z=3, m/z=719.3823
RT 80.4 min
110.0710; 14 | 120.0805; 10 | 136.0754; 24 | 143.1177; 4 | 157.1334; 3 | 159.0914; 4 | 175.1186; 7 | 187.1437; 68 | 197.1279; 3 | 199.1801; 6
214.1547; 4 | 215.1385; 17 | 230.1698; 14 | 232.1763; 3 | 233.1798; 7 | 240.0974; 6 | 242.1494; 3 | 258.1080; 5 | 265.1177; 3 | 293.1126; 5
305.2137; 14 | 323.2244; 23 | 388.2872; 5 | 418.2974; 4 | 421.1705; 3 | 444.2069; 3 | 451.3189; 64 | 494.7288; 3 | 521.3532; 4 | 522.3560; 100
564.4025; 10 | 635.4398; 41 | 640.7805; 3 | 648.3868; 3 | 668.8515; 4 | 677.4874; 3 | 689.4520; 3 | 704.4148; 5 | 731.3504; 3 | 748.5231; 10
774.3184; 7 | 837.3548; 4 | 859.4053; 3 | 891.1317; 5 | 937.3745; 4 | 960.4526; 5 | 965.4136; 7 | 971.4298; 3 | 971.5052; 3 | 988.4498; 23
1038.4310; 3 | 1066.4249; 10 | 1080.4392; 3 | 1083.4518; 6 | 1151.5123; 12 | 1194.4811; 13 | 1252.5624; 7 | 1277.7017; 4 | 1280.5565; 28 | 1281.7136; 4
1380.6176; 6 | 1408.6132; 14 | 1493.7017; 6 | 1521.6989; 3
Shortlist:
1) TLNDMRQEYEQLIAK[+304.2071] (0.99)
Molecular formula: C87[13C]7H155N23[15N]2O30S | Monoisotopic mass: 2155.1268 Da | Intensity explained: 71% | Bonds covered: 11 of 14 | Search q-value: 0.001 | From protein: Keratin, type I cytoskeletal 9 (KRT9, P35527) | Organism: Homo sapiens
Peak labels:
110.0710; 14 "unknown" | 120.0805; 10 "unknown" | 136.0754; 24 "imm(Y)" | 143.1177; 4 "unknown" | 157.1334; 3 "unknown" | 159.0914; 4 "unknown" | 175.1186; 7 "unknown" | 187.1437; 68 "a2" | 197.1279; 3 "b2-H2O" | 199.1801; 6 "unknown"
214.1547; 4 "int QL-CO" | 215.1385; 17 "b2" | 230.1698; 14 "unknown" | 232.1763; 3 "unknown" | 233.1798; 7 "unknown" | 240.0974; 6 "int QE-H2O" | 242.1494; 3 "int QL" | 258.1080; 5 "int QE" | 265.1177; 3 "int EY-CO" | 293.1126; 5 "int EY"
305.2137; 14 "whole tag" | 323.2244; 23 "unknown" | 388.2872; 5 "unknown" | 418.2974; 4 "unknown" | 421.1705; 3 "int QEY" | 444.2069; 3 "b4" | 451.3189; 64 "y1" | 494.7288; 3 "b8 2+" | 521.3532; 4 "unknown" | 522.3560; 100 "y2"
564.4025; 10 "unknown" | 635.4398; 41 "y3" | 640.7805; 3 "b10 2+" | 648.3868; 3 "unknown" | 668.8515; 4 "unknown" | 677.4874; 3 "unknown" | 689.4520; 3 "unknown" | 704.4148; 5 "unknown" | 731.3504; 3 "b6" | 748.5231; 10 "y4"
774.3184; 7 "unknown" | 837.3548; 4 "unknown" | 859.4053; 3 "b7" | 891.1317; 5 "unknown" | 937.3745; 4 "unknown" | 960.4526; 5 "a8" | 965.4136; 7 "unknown" | 971.4298; 3 "b8-NH3" | 971.5052; 3 "y13 2+" | 988.4498; 23 "b8"
1038.4310; 3 "unknown" | 1066.4249; 10 "unknown" | 1080.4392; 3 "unknown" | 1083.4518; 6 "unknown" | 1151.5123; 12 "b9" | 1194.4811; 13 "unknown" | 1252.5624; 7 "a10" | 1277.7017; 4 "unknown" | 1280.5565; 28 "b10" | 1281.7136; 4 "unknown"
1380.6176; 6 "a11" | 1408.6132; 14 "b11" | 1493.7017; 6 "a12" | 1521.6989; 3 "b12"

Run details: The material is from Homo sapiens. The peptides result from digestion with trypsin. The fragmentation method was HCD, and the measurements were made on Orbitrap Exploris 480.